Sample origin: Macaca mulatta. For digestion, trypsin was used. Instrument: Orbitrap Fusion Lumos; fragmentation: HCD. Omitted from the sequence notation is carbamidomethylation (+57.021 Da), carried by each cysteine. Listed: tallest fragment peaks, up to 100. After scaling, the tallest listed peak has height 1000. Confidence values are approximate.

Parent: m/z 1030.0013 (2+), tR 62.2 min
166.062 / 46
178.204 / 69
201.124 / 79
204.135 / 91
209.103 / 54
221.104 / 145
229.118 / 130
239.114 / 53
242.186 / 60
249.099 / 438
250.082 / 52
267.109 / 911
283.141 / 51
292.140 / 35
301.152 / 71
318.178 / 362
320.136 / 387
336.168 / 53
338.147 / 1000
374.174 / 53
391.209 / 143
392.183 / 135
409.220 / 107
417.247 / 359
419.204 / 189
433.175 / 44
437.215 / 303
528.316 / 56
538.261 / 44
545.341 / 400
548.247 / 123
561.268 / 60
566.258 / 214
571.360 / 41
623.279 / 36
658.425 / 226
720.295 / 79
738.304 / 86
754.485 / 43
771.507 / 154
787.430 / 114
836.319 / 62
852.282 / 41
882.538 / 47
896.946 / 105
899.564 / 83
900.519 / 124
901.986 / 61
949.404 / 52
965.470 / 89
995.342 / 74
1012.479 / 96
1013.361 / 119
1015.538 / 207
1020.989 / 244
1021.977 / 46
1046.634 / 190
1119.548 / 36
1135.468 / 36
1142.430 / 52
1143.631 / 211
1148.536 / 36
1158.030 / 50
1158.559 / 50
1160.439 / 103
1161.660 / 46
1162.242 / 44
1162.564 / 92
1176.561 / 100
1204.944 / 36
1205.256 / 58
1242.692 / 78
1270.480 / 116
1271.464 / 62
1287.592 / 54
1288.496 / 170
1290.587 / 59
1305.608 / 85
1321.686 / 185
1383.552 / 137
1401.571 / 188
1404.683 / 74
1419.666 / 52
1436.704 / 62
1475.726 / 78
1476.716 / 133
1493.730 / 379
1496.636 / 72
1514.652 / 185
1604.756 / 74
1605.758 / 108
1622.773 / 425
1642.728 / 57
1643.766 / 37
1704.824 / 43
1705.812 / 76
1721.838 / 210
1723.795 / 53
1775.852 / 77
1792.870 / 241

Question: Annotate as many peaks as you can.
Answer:
| m/z | ion |
|---|---|
| 204.135 | y2 +GK |
| 318.178 | y3 +N |
| 417.247 | y4 +V |
| 545.341 | y5 +K |
| 658.425 | y6 +L |
| 771.507 | y7 +L |
| 899.564 | y8 +Q |
| 1046.634 | y9 +F |
| 1161.660 | y10 +D |
| 1321.686 | y11 +C |
| 1436.704 | y12 +D |
| 1493.730 | y13 +G |
| 1622.773 | y14 +E |
| 1721.838 | y15 +V |
| 1792.870 | y16 +A |
| 896.946 | y16(2+) |
| 965.470 | y17(2+) +H |
| 267.109 | b2 +EH |
| 338.147 | b3 +A |
| 437.215 | b4 +V |
| 566.258 | b5 +E |
| 623.279 | b6 +G |
| 738.304 | b7 +D |
| 1013.361 | b9 +CD |
| 1160.439 | b10 +F |
| 1288.496 | b11 +Q |
| 1401.571 | b12 +L |
| 1514.652 | b13 +L |
| 1642.728 | b14 +K |
| 301.152 | y3-17 |
| 528.316 | y5-17 |
| 754.485 | y7-17 |
| 882.538 | y8-17 |
| 1143.631 | y10-18 |
| 1419.666 | y12-17 |
| 1475.726 | y13-18 |
| 1476.716 | y13-17 |
| 1604.756 | y14-18 |
| 1605.758 | y14-17 |
| 1704.824 | y15-17 |
| 1775.852 | y16-17 |
| 249.099 | b2-18 |
| 320.136 | b3-18 |
| 419.204 | b4-18 |
| 548.247 | b5-18 |
| 720.295 | b7-18 |
| 995.342 | b9-18 |
| 1142.430 | b10-18 |
| 1270.480 | b11-18 |
| 1271.464 | b11-17 |
| 1383.552 | b12-18 |
| 1496.636 | b13-18 |
| 1723.795 | b15-18 |
| 239.114 | a2 |
| 409.220 | a4 |
| 538.261 | a5 |
| 1020.989 | precursor-18(2+) |
| 201.124 | internal VE-28 |
| 209.103 | internal HA |
| 229.118 | internal VE |
| 242.186 | internal LK |

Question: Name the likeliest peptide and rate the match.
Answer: EHAVEGDCDFQLLKVNGK
Reliability: firm, 99%

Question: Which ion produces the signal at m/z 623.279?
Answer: Assignment for m/z 623.279: b6, i.e. the first 6 residues (EHAVEG), charge 1+.

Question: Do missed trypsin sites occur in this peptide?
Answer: The missed-cleavage count is 1, with no cut after K14.

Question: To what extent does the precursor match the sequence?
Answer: Computed m/z 1029.9993, giving +1.9 ppm error.